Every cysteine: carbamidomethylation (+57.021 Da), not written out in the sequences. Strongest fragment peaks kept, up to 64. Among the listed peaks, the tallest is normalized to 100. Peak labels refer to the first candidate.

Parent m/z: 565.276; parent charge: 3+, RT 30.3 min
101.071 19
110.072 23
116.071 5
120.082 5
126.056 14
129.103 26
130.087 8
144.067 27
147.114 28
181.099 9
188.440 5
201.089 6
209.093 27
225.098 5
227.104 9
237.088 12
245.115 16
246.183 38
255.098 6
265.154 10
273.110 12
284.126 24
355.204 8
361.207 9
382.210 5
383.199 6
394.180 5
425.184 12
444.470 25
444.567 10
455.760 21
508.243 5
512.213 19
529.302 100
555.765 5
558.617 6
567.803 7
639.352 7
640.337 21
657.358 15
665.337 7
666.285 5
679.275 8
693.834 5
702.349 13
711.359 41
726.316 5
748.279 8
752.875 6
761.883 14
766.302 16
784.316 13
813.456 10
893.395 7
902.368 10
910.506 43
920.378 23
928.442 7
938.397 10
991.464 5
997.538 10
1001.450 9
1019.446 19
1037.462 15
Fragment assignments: {"Imm-Q": 101.071, "Imm-H": 110.072, "y1-H2O": 129.103, "y1-NH3": 130.087, "a1": 144.067, "y1": 147.114, "HS internal": 225.098, "a2": 245.115, "y2": 246.183, "b2-H2O": 255.098, "y5(2+)": 265.154, "b2": 273.110, "PAD internal": 284.126, "y3": 361.207, "PGVQ internal": 382.210, "GTEH internal": 425.184, "y9(2+)": 455.760, "y5": 529.302, "y11(2+)": 567.803, "y6-H2O": 639.352, "y6-NH3": 640.337, "y6": 657.358, "b6-H2O": 679.275, "y14-H2O(2+)": 702.349, "y14(2+)": 711.359, "y15-H2O(2+)": 752.875, "y15(2+)": 761.883, "b7-H2O": 766.302, "b7": 784.316, "y8": 813.456, "y9": 910.506, "b9-H2O": 920.378, "b9": 938.397, "y10": 997.538, "b10-H2O": 1019.446, "b10": 1037.462}
First choice: [Acetyl]-ETGTEHSPGVQPADVK
How sure: firm
Modified residues: acetylation on the N-terminus
Calculated monoisotopic mass: 1692.7955 Da
Matched intensity: 73%
Protein match: Mth938 domain-containing protein (AAMDC, Q9H7C9)
Location: 40-55
Species: Homo sapiens
Precursor neutral mass: 1692.806 Da
Order not fixed by the main ion series: G3-E5, P12-A13

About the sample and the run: Derived from Homo sapiens. The protease used was trypsin. Fragmentation = HCD.